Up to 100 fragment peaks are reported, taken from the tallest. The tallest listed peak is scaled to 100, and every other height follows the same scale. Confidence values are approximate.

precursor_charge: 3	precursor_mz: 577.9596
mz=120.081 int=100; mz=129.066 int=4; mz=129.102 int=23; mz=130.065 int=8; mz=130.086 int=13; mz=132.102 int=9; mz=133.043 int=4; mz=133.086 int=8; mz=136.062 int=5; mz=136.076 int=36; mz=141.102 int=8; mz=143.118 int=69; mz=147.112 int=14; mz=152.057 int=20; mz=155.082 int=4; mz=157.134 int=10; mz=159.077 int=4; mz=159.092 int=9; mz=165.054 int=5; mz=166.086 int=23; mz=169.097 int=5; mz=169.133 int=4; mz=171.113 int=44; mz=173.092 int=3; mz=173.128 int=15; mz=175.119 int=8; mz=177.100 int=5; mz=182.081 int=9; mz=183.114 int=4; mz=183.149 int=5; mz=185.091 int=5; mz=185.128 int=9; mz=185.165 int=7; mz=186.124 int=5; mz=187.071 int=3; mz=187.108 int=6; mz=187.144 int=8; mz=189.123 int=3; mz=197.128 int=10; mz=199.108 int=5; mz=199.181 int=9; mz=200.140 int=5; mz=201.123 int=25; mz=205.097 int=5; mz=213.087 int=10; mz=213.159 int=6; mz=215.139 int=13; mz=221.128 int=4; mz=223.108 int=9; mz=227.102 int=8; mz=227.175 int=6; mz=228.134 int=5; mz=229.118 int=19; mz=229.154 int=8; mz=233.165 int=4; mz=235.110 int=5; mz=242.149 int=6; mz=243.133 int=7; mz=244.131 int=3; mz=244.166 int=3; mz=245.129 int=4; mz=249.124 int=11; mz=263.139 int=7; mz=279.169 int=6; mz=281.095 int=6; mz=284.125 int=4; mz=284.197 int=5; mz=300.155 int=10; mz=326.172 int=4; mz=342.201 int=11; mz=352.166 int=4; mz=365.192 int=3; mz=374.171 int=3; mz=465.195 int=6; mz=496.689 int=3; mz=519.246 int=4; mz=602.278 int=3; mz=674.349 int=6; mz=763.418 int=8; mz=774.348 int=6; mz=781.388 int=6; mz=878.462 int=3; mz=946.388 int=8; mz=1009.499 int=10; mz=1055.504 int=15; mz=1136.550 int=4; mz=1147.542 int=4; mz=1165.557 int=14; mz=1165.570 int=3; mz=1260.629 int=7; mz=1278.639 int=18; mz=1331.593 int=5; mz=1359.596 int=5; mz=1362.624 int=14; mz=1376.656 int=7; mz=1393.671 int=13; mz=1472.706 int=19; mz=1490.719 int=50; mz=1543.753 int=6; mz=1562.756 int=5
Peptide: GLAPDLPEDLYHLIK and a calcium ion in place of two protons (+37.947 Da), position not fixed by the fragments (fairly confident)
Protein match: Small ribosomal subunit protein uS15 (Rps13, P62301); Location: 79-93; Taxon: Mus musculus; Neutral mass: 1730.857 Da
Fragment matches: 129.102 = y1-H2O | 130.086 = y1-NH3 | 136.076 = imm. Y | 143.118 = a2 | 147.112 = y1 | 171.113 = b2 | 187.144 = y3++ | 242.149 = b3 | 284.125 = internal APD | 326.172 = internal PDL | 781.388 = y13++ | 946.388 = b9 | 1147.542 = y9-H2O | 1165.557 = y9 | 1260.629 = y10-H2O | 1278.639 = y10 | 1331.593 = a12 | 1359.596 = b12 | 1376.656 = y11-NH3 | 1393.671 = y11 | 1472.706 = y12-H2O | 1490.719 = y12 | 1543.753 = y13-H2O

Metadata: The sample comes from Mus musculus. Sample conditions: strain: NOD; material: pancreatic islets. Proteolysis was carried out with trypsin. Which instrument? timsTOF. Charge deconvolution was applied to those fragments whose charge was readable.